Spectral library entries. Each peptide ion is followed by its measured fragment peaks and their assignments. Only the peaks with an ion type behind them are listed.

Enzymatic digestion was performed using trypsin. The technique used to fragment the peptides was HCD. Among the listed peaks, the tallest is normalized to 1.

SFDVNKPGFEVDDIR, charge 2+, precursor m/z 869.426
120.081   0.20 = F immonium
175.120   0.41 = y1
207.114   0.20 = a2
235.109   0.15 = b2
243.146   0.21 = int(NK)
288.204   0.54 = y2
350.136   0.48 = b3
403.235   0.08 = y3
421.212   0.06 = a4
449.206   0.06 = b4
950.464   0.09 = y8
1047.515   1.00 = y9
1175.617   0.08 = y10
1289.651   0.12 = y11
Reliability: 0.99

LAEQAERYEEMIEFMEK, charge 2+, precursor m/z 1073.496
120.081   1.00 = F immonium
129.103   0.90 = y1-H2O
130.087   0.52 = y1-NH3
136.076   0.34 = Y immonium
147.113   0.91 = y1
185.129   0.22 = b2
215.140   0.17 = int(IE-CO)
243.135   0.16 = int(IE)
258.146   0.71 = y2-H2O
261.091   0.16 = int(EM)
276.157   0.69 = y2
407.197   0.70 = y3
554.266   0.75 = y4
610.286   0.79 = b10++
675.805   0.37 = b11++
683.310   0.47 = y5
796.870   0.18 = b13++
798.408   0.18 = b7
1064.500   0.18 = precursor-H2O++
1090.521   0.26 = b9
1219.565   0.69 = b10
1350.605   0.78 = b11
1435.696   0.31 = a12
1463.692   0.46 = b12
1592.735   0.92 = b13
1739.810   0.32 = b14
1842.856   0.19 = a15
1870.845   0.18 = b15
1999.872   0.15 = b16
Reliability: 0.99

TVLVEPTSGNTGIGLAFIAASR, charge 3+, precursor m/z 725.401
120.081   0.19 = F immonium
143.119   0.13 = int(GI-CO)
171.114   0.14 = int(GI)
173.129   0.57 = a2
175.120   0.16 = y1
185.166   0.14 = int(VL-CO)
199.108   0.05 = int(PT)
201.124   0.73 = b2
213.161   0.19 = int(VL)
242.151   0.06 = int(GLA)
262.152   0.09 = y2
314.209   0.48 = b3
333.190   0.21 = y3
342.204   0.08 = int(LVE)
385.282   0.05 = a4
404.227   0.40 = y4
413.278   0.15 = b4
457.206   0.08 = int(PTSGN)
517.312   0.34 = y5
542.322   0.11 = b5
558.253   0.06 = int(PTSGNT)
664.380   0.69 = y6
735.418   0.69 = y7
816.943   0.08 = y17++
848.504   0.16 = y8
905.524   1.00 = y9
1018.608   0.11 = y10
1075.631   0.23 = y11
1156.584   0.09 = b12
1176.678   0.07 = y12
1326.684   0.05 = b14
Reliability: 0.99